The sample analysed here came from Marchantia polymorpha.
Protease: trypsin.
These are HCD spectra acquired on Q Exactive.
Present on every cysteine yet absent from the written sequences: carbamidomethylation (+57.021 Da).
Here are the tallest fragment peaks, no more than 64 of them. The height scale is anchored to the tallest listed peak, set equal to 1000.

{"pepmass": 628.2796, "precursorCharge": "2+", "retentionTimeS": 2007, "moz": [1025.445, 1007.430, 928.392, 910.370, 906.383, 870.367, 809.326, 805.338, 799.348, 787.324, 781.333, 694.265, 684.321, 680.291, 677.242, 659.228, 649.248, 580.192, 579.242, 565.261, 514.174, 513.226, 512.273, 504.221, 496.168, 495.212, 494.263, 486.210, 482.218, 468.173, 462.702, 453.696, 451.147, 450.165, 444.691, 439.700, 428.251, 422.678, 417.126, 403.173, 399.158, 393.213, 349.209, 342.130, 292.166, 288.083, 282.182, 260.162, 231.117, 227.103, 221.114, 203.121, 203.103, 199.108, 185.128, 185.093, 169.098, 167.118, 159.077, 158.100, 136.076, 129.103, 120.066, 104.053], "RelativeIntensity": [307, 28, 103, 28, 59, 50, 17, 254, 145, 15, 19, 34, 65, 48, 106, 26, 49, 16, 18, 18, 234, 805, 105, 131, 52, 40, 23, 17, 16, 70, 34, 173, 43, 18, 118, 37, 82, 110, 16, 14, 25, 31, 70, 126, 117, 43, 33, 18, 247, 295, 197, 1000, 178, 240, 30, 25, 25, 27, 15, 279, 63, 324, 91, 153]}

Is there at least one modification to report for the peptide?
No, none.

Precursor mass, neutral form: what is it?
First m/z − 1.00728, then × 2: 1254.545 Da.

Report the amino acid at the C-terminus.
Threonine, written T.

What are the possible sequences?
MVPEDGDYKTT
P(correct): 0.99

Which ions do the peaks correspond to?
[(203.121, "a2"), (513.226, "y9^2+"), (1025.445, "y9"), (227.103, "int. PE"), (231.117, "b2"), (199.108, "int. PE-CO"), (221.114, "y2"), (203.103, "y2-H2O"), (104.053, "imm(M)"), (799.348, "y7"), (504.221, "y9-H2O^2+"), (342.130, "int. PED"), (292.166, "int. YK"), (677.242, "int. PEDGDY"), (512.273, "y4"), (928.392, "y8"), (120.066, "y1"), (349.209, "y3"), (684.321, "y6"), (136.076, "imm(Y)"), (451.147, "int. DGDY"), (288.083, "int. DGD"), (393.213, "int. YKT"), (1007.430, "y9-H2O"), (494.263, "y4-H2O"), (781.333, "y7-H2O"), (417.126, "int. EDGD")]